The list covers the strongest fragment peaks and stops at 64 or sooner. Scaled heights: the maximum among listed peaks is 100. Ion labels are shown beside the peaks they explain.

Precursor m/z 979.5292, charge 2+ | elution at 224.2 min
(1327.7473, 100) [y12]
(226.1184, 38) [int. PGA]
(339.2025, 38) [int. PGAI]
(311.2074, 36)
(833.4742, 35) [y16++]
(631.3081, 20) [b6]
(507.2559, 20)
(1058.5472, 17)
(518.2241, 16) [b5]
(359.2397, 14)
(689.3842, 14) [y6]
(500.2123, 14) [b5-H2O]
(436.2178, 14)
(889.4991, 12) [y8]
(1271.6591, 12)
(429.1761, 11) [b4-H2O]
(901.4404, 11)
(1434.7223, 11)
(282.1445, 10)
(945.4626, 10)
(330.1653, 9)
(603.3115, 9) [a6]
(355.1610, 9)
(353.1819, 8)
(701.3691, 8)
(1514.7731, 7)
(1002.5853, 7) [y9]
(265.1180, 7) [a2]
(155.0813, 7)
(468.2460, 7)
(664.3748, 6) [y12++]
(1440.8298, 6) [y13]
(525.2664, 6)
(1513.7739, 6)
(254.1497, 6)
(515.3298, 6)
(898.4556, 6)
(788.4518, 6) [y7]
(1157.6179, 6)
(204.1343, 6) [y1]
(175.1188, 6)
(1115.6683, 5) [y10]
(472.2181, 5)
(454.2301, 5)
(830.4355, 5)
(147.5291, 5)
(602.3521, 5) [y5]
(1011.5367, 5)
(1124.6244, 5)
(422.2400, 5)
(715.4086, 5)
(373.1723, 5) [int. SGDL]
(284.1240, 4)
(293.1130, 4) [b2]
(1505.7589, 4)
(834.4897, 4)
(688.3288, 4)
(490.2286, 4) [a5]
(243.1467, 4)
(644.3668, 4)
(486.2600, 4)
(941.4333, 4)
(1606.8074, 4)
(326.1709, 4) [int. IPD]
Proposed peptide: EYPGAIPDLLTVSGDLIK[Carbamidomethyl]
Match probability: 40%
Could also be: EYPGAIPDLLTVSGD[Carbamidomethyl]LIK (prob. 30%); something unlisted (prob. 30%)
Too few site-determining ions to place the modification firmly.
Measured neutral mass: 1957.044 Da

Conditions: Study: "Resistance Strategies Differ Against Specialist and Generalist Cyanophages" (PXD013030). Sample conditions: organism: Synechococcus; treatment: cyanophage infection. The proteins had been digested by trypsin. Acquisition details: instrument Q Exactive, fragmentation HCD.